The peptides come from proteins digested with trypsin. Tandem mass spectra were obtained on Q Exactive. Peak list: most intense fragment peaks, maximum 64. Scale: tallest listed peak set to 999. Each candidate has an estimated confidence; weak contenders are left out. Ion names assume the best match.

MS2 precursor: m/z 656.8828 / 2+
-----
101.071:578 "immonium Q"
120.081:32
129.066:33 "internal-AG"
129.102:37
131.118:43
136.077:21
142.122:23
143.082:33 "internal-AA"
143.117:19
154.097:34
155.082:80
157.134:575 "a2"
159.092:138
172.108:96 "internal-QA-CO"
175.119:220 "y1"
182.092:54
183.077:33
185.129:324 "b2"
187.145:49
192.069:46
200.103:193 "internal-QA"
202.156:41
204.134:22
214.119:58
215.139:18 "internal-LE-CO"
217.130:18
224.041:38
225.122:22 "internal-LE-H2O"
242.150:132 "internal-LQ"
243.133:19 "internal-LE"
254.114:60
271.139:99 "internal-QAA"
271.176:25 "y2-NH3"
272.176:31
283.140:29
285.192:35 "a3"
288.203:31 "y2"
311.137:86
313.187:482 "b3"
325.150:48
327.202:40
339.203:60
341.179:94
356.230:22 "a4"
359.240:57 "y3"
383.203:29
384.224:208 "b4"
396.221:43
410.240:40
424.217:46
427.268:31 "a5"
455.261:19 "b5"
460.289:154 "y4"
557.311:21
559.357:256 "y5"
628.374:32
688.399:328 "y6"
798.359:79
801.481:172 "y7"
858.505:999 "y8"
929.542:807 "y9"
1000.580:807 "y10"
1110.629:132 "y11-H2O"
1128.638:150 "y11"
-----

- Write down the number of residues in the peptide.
  Residues: 13.

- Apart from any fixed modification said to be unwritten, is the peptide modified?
  None.

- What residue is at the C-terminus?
  Arginine, symbol R.

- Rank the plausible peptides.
  #1 ALQAAGLEVTAIR (confidence 99%)

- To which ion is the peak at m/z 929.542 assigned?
  m/z: 929.542 | Ion: y9 | Description: the last 9 residues (AGLEVTAIR), charge 1+

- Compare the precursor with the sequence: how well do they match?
  Using the theoretical m/z of 656.8828, one obtains an error of 0.0 ppm.

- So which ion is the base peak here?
  You are looking at y8 at m/z 858.505, which corresponds to the last 8 residues (GLEVTAIR), charge 1+.

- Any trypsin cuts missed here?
  No, none.